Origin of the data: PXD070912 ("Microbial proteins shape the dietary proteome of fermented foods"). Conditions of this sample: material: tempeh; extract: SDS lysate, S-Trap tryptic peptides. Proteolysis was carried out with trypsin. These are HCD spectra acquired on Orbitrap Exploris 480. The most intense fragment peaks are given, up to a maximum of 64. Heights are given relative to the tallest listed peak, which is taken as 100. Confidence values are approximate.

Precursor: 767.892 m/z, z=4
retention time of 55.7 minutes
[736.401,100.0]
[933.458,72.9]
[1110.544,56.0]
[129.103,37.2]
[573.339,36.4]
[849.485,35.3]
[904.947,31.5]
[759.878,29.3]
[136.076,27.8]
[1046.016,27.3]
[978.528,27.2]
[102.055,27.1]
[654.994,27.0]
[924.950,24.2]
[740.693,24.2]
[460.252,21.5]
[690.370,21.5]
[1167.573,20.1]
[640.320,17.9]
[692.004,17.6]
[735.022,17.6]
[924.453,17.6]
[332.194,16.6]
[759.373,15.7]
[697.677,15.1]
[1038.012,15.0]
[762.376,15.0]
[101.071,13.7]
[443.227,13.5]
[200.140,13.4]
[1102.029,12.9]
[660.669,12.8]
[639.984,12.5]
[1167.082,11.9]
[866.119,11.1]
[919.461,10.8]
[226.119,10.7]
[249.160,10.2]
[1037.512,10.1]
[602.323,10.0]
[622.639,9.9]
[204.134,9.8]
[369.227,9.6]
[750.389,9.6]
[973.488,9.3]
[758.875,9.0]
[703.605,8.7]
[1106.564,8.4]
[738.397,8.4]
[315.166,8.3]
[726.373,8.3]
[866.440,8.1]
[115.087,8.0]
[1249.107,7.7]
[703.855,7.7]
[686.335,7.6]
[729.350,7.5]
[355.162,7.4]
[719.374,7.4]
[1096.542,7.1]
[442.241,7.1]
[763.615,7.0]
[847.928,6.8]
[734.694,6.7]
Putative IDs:
1) C(+47.98)TLNRNALRRPSYTNGPQEIYIQQGK: long shot, 30%
Measured neutral mass: 3067.539 Da
Ions assigned: 101.071 (immonium Q), 102.055 (immonium E), 129.103 (y1-H2O), 136.076 (immonium Y), 204.134 (y2), 226.119 (int(PQ)), 315.166 (y3-NH3), 332.194 (y3), 355.162 (int(PQE)), 442.241 (y4-H2O), 443.227 (y4-NH3), 460.252 (y4), 573.339 (y5), 602.323 (y10(2+)), 622.639 (b16(3+)), 654.994 (b17(3+)), 697.677 (b18(3+)), 719.374 (y6-NH3), 736.401 (y6), 740.693 (b19(3+)), 847.928 (b14(2+)), 849.485 (y7), 904.947 (b15(2+)), 924.453 (b16-H2O(2+)), 924.950 (b16-NH3(2+)), 933.458 (b16(2+)), 978.528 (y8), 1037.512 (b18-NH3(2+)), 1038.012 (b18-NH3(2+) iso1), 1046.016 (b18(2+)), 1102.029 (b19-NH3(2+)), 1110.544 (b19(2+)), 1167.082 (b20(2+))